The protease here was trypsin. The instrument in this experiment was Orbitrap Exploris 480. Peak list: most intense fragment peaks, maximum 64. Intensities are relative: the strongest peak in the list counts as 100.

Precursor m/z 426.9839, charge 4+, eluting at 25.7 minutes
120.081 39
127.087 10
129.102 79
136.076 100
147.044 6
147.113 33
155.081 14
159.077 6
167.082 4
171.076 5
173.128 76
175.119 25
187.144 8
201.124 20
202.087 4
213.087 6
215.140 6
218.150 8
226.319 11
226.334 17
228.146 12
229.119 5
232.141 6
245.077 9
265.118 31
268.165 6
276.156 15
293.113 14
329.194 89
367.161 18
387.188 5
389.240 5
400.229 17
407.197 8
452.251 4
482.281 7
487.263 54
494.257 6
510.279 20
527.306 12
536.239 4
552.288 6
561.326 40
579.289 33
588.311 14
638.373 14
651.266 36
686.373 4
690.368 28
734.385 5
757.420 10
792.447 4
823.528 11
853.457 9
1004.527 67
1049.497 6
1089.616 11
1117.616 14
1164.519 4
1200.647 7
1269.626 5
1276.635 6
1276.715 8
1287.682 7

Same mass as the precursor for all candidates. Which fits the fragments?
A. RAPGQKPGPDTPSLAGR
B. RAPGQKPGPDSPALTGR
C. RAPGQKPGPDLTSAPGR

RAPGQKPGPDLTSAPGR, option C.

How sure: 0.99
Annotated peaks:
- 175.119: y1+ +R
- 232.141: y2+ +G
- 329.194: y3+ +P
- 400.229: y4+ +A
- 487.263: y5+ +S
- 588.311: y6+ +T
- 228.146: b2+ +RA
- 510.279: b5+ +PGQ
- 638.373: b6+ +K
- 792.447: b8+ +PG
- 1004.527: b10+ +PD
- 1117.616: b11+ +L
- 494.257: b10-NH3++
- 1200.647: b12-H2O+
- 1287.682: b13-H2O+
- 482.281: a5+
- 1089.616: a11+
- 367.161: int PGPD